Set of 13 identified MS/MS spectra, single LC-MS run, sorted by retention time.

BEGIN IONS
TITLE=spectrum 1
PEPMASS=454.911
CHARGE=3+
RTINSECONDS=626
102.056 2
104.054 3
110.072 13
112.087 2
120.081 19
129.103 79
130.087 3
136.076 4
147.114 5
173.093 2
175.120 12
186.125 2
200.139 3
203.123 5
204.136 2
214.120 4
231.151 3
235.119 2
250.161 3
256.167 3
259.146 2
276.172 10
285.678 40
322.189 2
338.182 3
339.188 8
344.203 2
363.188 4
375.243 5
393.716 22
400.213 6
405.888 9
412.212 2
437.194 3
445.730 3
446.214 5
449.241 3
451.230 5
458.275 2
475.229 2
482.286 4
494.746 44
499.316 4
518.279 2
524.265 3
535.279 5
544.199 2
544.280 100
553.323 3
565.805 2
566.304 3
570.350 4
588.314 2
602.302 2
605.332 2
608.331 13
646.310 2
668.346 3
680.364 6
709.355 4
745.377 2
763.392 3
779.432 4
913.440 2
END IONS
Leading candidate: FKVSDTDAPARR
Assignment confidence: 0.99
Alternatives: none
Mods: none
Chemical formula: C58H95N19O19
Calculated mass: 1361.7052 Da
Identified fragments: 175.120 is y1, 499.316 is y4, 250.161 is y4²⁺, 570.350 is y5, 285.678 is y5²⁺, 393.716 is y7²⁺, 451.230 is y8²⁺, 494.746 is y9²⁺, 544.280 is y10²⁺, 363.188 is y10³⁺, 608.331 is y11²⁺, 405.888 is y11³⁺, 276.172 is b2, 375.243 is b3, 482.286 is y4-NH3, 553.323 is y5-NH3, 668.346 is y6-NH3, 535.279 is y10-H2O²⁺, 259.146 is b2-NH3, 112.087 is imm(R-NH3), 120.081 is imm(F)

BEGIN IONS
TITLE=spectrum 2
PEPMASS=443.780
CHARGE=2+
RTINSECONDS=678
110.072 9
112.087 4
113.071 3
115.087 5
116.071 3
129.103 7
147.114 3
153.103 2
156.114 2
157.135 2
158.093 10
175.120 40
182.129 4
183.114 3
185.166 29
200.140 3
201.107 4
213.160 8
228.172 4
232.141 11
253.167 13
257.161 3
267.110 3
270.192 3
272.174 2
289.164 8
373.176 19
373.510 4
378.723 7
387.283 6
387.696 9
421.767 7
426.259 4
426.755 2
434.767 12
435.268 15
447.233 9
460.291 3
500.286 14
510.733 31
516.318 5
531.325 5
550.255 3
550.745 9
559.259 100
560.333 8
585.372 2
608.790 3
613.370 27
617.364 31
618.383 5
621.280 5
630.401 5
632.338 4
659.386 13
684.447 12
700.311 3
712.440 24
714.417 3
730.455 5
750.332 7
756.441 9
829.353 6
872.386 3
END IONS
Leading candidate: LRTELVR
Assignment confidence: 0.99
Alternatives: none
Mods: none
Chemical formula: C38H71N13O11
Calculated mass: 885.5396 Da
Identified fragments: 175.120 is y1, 516.318 is y4, 617.364 is y5, 270.192 is b2, 500.286 is b4, 613.370 is b5, 712.440 is b6, 158.093 is y1-NH3, 257.161 is y2-NH3, 756.441 is y6-NH3, 378.723 is y6-NH3²⁺, 253.167 is b2-NH3, 585.372 is a5, 684.447 is a6, 435.268 is precursor-NH3²⁺, 112.087 is imm(R-NH3)

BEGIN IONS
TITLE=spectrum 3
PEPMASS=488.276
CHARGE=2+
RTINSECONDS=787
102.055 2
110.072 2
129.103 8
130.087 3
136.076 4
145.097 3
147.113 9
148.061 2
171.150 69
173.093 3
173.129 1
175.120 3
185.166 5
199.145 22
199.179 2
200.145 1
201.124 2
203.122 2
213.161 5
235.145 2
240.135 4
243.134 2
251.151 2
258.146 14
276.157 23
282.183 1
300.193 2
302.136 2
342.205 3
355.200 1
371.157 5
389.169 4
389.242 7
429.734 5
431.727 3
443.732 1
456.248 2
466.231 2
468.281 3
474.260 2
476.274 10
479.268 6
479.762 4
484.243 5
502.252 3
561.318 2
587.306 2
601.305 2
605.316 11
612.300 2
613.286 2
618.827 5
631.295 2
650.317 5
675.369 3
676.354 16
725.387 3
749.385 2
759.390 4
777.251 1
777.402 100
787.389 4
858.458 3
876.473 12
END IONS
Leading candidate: VVTAESIEK
Assignment confidence: 0.99
Alternatives: none
Mods: none
Chemical formula: C42H74N10O16
Calculated mass: 974.5284 Da
Identified fragments: 147.113 is y1, 276.157 is y2, 389.242 is y3, 476.274 is y4, 605.316 is y5, 676.354 is y6, 777.402 is y7, 876.473 is y8, 199.145 is b2, 300.193 is b3, 587.306 is b6, 129.103 is y1-H2O, 130.087 is y1-NH3, 258.146 is y2-H2O, 759.390 is y7-H2O, 858.458 is y8-H2O, 429.734 is y8-H2O²⁺, 282.183 is b3-H2O, 171.150 is a2, 479.268 is precursor-H2O²⁺, 479.762 is precursor-NH3²⁺, 145.097 is internal TA-CO, 173.093 is internal TA, 173.129 is internal VT-CO, 201.124 is internal VT, 243.134 is internal IE, 302.136 is internal TAE, 389.169 is internal TAES, 102.055 is imm(E)

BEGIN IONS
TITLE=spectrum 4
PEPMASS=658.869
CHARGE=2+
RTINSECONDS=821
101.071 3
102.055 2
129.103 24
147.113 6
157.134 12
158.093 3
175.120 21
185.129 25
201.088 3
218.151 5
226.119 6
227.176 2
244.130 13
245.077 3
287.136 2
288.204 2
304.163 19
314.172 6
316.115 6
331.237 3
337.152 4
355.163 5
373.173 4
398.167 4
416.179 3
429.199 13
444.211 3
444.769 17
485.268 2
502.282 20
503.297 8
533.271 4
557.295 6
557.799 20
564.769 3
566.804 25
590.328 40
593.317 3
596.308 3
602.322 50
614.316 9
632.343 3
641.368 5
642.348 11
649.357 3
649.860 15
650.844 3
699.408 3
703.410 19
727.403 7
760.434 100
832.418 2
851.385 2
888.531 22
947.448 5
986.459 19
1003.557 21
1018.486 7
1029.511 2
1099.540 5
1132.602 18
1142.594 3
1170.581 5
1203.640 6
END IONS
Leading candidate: IAEDKGISSQLR
Assignment confidence: 0.99
Alternatives: none
Mods: none
Chemical formula: C55H97N17O20
Calculated mass: 1315.7096 Da
Identified fragments: 175.120 is y1, 288.204 is y2, 503.297 is y4, 590.328 is y5, 703.410 is y6, 760.434 is y7, 888.531 is y8, 444.769 is y8²⁺, 1003.557 is y9, 502.282 is y9²⁺, 1132.602 is y10, 566.804 is y10²⁺, 1203.640 is y11, 602.322 is y11²⁺, 185.129 is b2, 314.172 is b3, 429.199 is b4, 557.295 is b5, 614.316 is b6, 727.403 is b7, 158.093 is y1-NH3, 557.799 is y10-H2O²⁺, 593.317 is y11-H2O²⁺, 596.308 is b6-H2O, 157.134 is a2, 699.408 is a7, 649.860 is precursor-H2O²⁺, 201.088 is internal AE, 244.130 is internal DK, 245.077 is internal ED, 316.115 is internal AED, 355.163 is internal EDK-H2O, 373.173 is internal EDK, 444.211 is internal AEDK, 101.071 is imm(Q), 102.055 is imm(E)
Further peaks fit a co-eluting peptide: RADVEASAADIAK, 2+, precursor 658.85. Ions: 147.113 is y1, 218.151 is y2, 331.237 is y3, 986.459 is b10, 1099.540 is b11, 1170.581 is b12

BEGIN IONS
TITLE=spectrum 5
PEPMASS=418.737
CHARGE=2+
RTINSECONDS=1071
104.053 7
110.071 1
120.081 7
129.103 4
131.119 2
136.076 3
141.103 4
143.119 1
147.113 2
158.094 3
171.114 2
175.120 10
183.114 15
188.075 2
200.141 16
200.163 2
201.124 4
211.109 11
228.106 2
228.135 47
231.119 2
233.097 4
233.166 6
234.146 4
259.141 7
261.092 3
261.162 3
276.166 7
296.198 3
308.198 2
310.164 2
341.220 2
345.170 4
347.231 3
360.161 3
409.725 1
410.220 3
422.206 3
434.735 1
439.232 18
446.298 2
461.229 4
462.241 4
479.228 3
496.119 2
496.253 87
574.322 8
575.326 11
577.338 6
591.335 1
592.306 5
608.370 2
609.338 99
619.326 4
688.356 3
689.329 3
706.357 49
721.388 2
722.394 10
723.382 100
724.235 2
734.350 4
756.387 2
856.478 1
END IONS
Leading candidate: INLGYTR
Assignment confidence: 0.99
Alternatives: none
Mods: none
Chemical formula: C37H61N11O11
Calculated mass: 835.4552 Da
Identified fragments: 175.120 is y1, 276.166 is y2, 439.232 is y3, 496.253 is y4, 609.338 is y5, 723.382 is y6, 228.135 is b2, 341.220 is b3, 158.094 is y1-NH3, 259.141 is y2-NH3, 422.206 is y3-NH3, 479.228 is y4-NH3, 592.306 is y5-NH3, 706.357 is y6-NH3, 211.109 is b2-NH3, 200.141 is a2, 410.220 is precursor-NH3²⁺, 143.119 is internal LG-CO, 171.114 is internal LG, 136.076 is imm(Y)

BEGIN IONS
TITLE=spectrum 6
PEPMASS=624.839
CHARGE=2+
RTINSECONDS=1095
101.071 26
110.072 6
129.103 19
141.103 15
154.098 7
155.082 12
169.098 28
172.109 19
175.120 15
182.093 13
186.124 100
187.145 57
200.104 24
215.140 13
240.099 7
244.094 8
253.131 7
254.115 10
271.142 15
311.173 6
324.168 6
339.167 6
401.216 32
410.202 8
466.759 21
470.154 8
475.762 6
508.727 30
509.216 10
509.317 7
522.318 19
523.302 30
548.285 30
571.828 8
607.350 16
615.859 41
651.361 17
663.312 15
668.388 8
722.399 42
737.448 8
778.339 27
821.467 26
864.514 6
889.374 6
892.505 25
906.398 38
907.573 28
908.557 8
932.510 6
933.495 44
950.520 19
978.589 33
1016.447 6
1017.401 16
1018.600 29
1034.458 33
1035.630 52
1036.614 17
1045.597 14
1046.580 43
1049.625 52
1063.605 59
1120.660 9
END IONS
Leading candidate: EGGLAVAEPLHR
Assignment confidence: 0.99
Alternatives: none
Mods: none
Chemical formula: C54H89N17O17
Calculated mass: 1247.6622 Da
Identified fragments: 175.120 is y1, 522.318 is y4, 651.361 is y5, 722.399 is y6, 821.467 is y7, 892.505 is y8, 244.094 is b3, 339.167 is b4-H2O, 410.202 is b5-H2O, 110.072 is imm(H)
Further peaks fit a co-eluting peptide: TLQQDDFPER, 2+, precursor 624.80. Ions: 215.140 is b2, 401.216 is y3, 548.285 is y4, 663.312 is y5, 778.339 is y6, 906.398 is y7, 1034.458 is y8

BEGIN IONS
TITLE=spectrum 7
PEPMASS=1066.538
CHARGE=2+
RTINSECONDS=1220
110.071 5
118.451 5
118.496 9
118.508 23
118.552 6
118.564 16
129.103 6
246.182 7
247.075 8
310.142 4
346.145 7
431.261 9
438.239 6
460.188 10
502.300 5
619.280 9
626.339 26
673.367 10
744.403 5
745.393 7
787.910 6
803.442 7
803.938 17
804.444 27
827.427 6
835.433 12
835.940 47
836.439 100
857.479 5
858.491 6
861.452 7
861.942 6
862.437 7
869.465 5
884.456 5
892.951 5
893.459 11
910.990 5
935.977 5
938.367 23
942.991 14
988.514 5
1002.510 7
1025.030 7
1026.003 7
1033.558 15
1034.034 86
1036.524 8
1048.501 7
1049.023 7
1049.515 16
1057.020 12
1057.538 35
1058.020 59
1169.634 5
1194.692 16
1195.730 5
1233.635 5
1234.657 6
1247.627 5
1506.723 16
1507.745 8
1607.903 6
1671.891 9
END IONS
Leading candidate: MNREEYDLLVKDNHISR
Assignment confidence: 0.90
Alternatives: none
Mods: none
Chemical formula: C90H146N28O30S
Calculated mass: 2131.0480 Da
Identified fragments: 626.339 is y5, 869.465 is y7, 1194.692 is y10, 938.367 is b7, 1506.723 is b12, 935.977 is b15²⁺, 1057.538 is precursor-H2O²⁺, 1058.020 is precursor-NH3²⁺, 110.071 is imm(H)

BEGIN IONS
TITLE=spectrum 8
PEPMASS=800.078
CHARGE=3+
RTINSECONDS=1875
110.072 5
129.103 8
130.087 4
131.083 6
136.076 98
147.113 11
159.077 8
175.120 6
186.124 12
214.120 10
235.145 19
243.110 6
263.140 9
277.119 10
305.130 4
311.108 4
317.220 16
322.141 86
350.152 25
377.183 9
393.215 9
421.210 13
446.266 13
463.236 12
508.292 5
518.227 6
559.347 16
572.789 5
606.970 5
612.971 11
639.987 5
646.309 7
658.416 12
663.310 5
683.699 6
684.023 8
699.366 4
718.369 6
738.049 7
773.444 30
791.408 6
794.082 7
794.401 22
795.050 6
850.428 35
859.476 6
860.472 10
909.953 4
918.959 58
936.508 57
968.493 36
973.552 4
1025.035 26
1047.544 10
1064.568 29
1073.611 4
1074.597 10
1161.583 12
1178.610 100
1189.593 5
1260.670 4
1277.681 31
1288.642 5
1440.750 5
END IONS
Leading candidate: WYIVHTYSGFENRVEQTIR
Assignment confidence: 0.90
Alternatives: none
Mods: none
Chemical formula: C110H160N30O31
Calculated mass: 2397.1866 Da
Identified fragments: 175.120 is y1, 508.292 is y8²⁺, 718.369 is y12²⁺, 850.428 is y14²⁺, 918.959 is y15²⁺, 968.493 is y16²⁺, 1025.035 is y17²⁺, 738.049 is y18³⁺, 350.152 is b2, 463.236 is b3, 699.366 is b5, 186.124 is y3-H2O²⁺, 909.953 is y15-H2O²⁺, 794.401 is precursor-NH3³⁺, 110.072 is imm(H), 136.076 is imm(Y)
Further peaks fit a co-eluting peptide: SAYVNQYDVLEGIK, 2+, precursor 799.91. Ions: 147.113 is y1, 159.077 is b2, 317.220 is y3, 322.141 is b3, 421.210 is b4, 446.266 is y4, 559.347 is y5, 658.416 is y6, 663.310 is b6, 773.444 is y7, 936.508 is y8, 1064.568 is y9, 1178.610 is y10, 1277.681 is y11, 1440.750 is y12

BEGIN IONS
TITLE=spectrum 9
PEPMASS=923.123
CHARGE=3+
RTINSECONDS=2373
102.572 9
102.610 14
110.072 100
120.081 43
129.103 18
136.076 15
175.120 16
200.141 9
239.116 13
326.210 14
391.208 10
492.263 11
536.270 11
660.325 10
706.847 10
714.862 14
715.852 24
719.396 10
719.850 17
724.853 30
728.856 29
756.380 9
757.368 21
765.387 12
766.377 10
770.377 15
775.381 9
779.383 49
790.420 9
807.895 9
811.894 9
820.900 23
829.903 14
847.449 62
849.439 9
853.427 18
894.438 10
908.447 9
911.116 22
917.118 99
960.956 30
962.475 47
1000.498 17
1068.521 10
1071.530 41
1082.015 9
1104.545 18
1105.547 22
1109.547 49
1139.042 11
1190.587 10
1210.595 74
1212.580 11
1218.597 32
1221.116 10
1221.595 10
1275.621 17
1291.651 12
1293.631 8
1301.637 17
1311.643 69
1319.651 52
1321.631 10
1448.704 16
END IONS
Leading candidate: SFRELGYFAFTHTTFDGANLMVSR
Assignment confidence: 0.99
Alternatives: none
Mods: none
Chemical formula: C126H183N33O36S
Calculated mass: 2766.3224 Da
Identified fragments: 175.120 is y1, 492.263 is y4, 719.396 is y6, 790.420 is y7, 847.449 is y8, 962.475 is y9, 1109.547 is y10, 1210.595 is y11, 1311.643 is y12, 1448.704 is y13, 724.853 is y13²⁺, 775.381 is y14²⁺, 391.208 is b3, 853.427 is b7, 1000.498 is b8, 1071.530 is b9, 536.270 is b9²⁺, 1218.597 is b10, 1319.651 is b11, 660.325 is b11²⁺, 728.856 is b12²⁺, 779.383 is b13²⁺, 829.903 is b14²⁺, 960.956 is b16²⁺, 1082.015 is b19²⁺, 1293.631 is y12-H2O, 715.852 is y13-H2O²⁺, 766.377 is y14-H2O²⁺, 1301.637 is b11-H2O, 719.850 is b12-H2O²⁺, 770.377 is b13-H2O²⁺, 820.900 is b14-H2O²⁺, 894.438 is b15-H2O²⁺, 1291.651 is a11, 917.118 is precursor-H2O³⁺, 239.116 is internal TH, 110.072 is imm(H), 120.081 is imm(F), 136.076 is imm(Y)

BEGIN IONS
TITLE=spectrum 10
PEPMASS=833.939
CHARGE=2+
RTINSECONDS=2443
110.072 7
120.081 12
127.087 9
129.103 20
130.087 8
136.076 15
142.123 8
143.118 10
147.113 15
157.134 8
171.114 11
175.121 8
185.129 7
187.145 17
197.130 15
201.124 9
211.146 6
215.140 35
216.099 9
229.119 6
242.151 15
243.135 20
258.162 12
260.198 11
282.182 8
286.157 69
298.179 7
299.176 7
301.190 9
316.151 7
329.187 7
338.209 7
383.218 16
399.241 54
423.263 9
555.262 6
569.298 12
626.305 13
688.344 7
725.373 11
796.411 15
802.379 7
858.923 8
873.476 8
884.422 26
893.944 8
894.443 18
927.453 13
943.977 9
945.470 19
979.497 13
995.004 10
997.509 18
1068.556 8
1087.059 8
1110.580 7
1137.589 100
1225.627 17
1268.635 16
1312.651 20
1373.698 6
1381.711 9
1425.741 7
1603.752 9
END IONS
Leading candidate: VWLMPLMAVAGDHAR
Assignment confidence: 0.99
Alternatives: none
Mods: none
Chemical formula: C75H119N21O18S2
Calculated mass: 1665.8483 Da
Identified fragments: 175.121 is y1, 383.218 is y3, 555.262 is y5, 626.305 is y6, 725.373 is y7, 796.411 is y8, 927.453 is y9, 1137.589 is y11, 569.298 is y11²⁺, 1268.635 is y12, 1381.711 is y13, 286.157 is b2, 399.241 is b3, 258.162 is a2, 242.151 is internal AVA, 110.072 is imm(H)

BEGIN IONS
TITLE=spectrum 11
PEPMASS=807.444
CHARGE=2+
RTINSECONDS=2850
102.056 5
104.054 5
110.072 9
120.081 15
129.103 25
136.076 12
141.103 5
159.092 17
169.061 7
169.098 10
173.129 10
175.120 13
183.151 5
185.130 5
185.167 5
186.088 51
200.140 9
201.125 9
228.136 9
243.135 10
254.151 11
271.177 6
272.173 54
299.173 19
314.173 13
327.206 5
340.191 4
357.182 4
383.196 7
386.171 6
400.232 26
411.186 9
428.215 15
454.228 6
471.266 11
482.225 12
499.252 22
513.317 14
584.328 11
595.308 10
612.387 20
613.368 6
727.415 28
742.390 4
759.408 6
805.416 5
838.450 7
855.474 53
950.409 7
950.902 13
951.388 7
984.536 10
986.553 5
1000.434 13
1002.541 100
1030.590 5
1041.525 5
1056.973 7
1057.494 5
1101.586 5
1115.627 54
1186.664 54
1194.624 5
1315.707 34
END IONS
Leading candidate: ANIEALFQDVLQPR
Assignment confidence: 0.99
Alternatives: none
Mods: none
Chemical formula: C72H116N20O22
Calculated mass: 1612.8573 Da
Identified fragments: 175.120 is y1, 272.173 is y2, 400.232 is y3, 513.317 is y4, 612.387 is y5, 727.415 is y6, 855.474 is y7, 1002.541 is y8, 1115.627 is y9, 1186.664 is y10, 1315.707 is y11, 186.088 is b2, 299.173 is b3, 428.215 is b4, 499.252 is b5, 759.408 is b7, 838.450 is y7-NH3, 984.536 is y8-H2O, 169.061 is b2-NH3, 411.186 is b4-NH3, 482.225 is b5-NH3, 595.308 is b6-NH3, 271.177 is a3, 185.130 is internal AL, 200.140 is internal NI-CO, 228.136 is internal NI, 243.135 is internal IE, 314.173 is internal IEA, 102.056 is imm(E), 120.081 is imm(F)

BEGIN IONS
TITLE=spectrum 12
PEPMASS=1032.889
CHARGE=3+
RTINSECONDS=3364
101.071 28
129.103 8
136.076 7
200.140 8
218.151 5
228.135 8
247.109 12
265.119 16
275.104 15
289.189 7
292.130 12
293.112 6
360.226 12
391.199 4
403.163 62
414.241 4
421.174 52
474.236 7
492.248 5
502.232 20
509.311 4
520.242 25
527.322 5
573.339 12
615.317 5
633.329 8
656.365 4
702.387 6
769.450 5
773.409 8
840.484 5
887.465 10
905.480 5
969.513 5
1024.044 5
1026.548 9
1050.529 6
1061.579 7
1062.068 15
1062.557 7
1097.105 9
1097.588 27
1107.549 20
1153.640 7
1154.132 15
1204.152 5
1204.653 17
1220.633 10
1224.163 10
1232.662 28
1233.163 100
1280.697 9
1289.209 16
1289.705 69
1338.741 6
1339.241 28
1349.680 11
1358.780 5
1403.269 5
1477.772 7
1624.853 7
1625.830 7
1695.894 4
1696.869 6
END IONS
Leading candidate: EYQVLGTLAAIELAFKELGYNAEGGVAAAK
Assignment confidence: 0.99
Alternatives: none
Mods: none
Chemical formula: C141H222N34O44
Calculated mass: 3095.6179 Da
Identified fragments: 218.151 is y2, 289.189 is y3, 360.226 is y4, 573.339 is y7, 702.387 is y8, 887.465 is y10, 1050.529 is y11, 1107.549 is y12, 1220.633 is y13, 1349.680 is y14, 1477.772 is y15, 1624.853 is y16, 1695.894 is y17, 969.513 is y19²⁺, 1061.579 is y21²⁺, 1153.640 is y23²⁺, 1204.152 is y24²⁺, 1232.662 is y25²⁺, 1289.209 is y26²⁺, 1338.741 is y27²⁺, 293.112 is b2, 421.174 is b3, 520.242 is b4, 633.329 is b5, 129.103 is y1-H2O, 200.140 is y2-H2O, 1224.163 is y25-NH3²⁺, 1280.697 is y26-NH3²⁺, 275.104 is b2-H2O, 403.163 is b3-H2O, 502.232 is b4-H2O, 615.317 is b5-H2O, 265.119 is a2, 492.248 is a4, 228.135 is internal QV, 292.130 is internal YQ, 391.199 is internal YQV, 101.071 is imm(Q), 136.076 is imm(Y), 1154.132 is y23²⁺+i

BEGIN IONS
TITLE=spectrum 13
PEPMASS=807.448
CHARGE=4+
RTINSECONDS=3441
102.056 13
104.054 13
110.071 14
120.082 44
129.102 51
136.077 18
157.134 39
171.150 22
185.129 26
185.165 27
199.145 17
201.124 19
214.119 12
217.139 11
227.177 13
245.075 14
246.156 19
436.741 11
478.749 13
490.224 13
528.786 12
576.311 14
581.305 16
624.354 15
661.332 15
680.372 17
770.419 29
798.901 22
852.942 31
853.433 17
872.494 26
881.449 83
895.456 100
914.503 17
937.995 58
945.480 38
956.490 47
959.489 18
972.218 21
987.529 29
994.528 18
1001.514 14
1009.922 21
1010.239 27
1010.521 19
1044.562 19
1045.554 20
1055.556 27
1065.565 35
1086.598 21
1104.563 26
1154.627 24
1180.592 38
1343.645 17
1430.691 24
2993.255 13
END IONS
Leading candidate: VVPGALQNVFEVVIGGLEDFVVGNIGEDGRK
Assignment confidence: 0.90
Alternatives: none
Mods: none
Chemical formula: C145H232N38O45
Calculated mass: 3225.7034 Da
Identified fragments: 661.332 is y6, 945.480 is y9, 1044.562 is y10, 852.942 is y16²⁺, 881.449 is y17²⁺, 937.995 is y18²⁺, 987.529 is y19²⁺, 199.145 is b2, 1154.627 is b11, 129.102 is y1-H2O, 171.150 is a2, 102.056 is imm(E), 120.082 is imm(F)

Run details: The study's record names Nitratidesulfovibrio vulgaris str. Hildenborough and Methanococcus maripaludis S2. Recorded for this sample: material: whole cells; medium: CCMA medium, anaerobic, 37 °C; time: stationary phase. Proteolytic enzyme: trypsin. The instrument in this experiment was Orbitrap Exploris 480; ions were fragmented by HCD.